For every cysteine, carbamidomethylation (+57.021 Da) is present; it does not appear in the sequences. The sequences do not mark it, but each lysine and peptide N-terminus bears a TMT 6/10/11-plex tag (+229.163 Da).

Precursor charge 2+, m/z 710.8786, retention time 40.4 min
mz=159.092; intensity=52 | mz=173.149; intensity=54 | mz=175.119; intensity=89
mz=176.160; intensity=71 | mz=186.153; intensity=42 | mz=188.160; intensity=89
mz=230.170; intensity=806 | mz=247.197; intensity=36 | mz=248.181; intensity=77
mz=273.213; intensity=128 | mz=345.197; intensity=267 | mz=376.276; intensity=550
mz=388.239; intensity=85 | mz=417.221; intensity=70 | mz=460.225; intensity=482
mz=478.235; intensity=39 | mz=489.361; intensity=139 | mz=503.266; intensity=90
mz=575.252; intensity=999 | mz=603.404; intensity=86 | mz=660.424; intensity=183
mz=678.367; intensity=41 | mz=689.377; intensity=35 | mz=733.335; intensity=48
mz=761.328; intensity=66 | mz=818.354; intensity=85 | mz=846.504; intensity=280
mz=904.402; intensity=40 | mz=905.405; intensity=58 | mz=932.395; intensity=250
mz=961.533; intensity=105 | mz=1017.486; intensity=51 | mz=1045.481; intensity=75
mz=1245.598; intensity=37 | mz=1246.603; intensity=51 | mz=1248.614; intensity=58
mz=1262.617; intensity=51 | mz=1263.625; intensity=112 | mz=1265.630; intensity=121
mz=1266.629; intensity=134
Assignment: DDDWGNIK
Reliability: 99%
Bonds covered: 7 of 7; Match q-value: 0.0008; Source protein: Ubiquitin carboxyl-terminal hydrolase 14 (Usp14, Q9JMA1); Measured neutral mass: 1419.743 Da
What each peak is: 159.092 [Imm-W], 230.170 [cleaved tag], 345.197 [b1+], 376.276 [y1+], 460.225 [b2+], 489.361 [y2+], 575.252 [b3+], 603.404 [y3+], 660.424 [y4+], 733.335 [a4+], 761.328 [b4+], 818.354 [b5+], 846.504 [y5+], 904.402 [a6+], 932.395 [b6+], 961.533 [y6+], 1017.486 [a7+], 1045.481 [b7+]

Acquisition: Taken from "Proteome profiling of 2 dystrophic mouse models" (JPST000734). Sample origin: Mus musculus. Sample conditions: strain: C57BL/6 background; material: tibialis anterior muscle; health: mixed: healthy and Duchenne muscular dystrophy models; time: 80 weeks of age; multiplexed genotypes: wild type, mdx, mdx52 (3 mice each); fraction: IEF fraction 10. The protein sample was treated with trypsin for digestion. The spectra come from Q Exactive, and fragmentation was by HCD.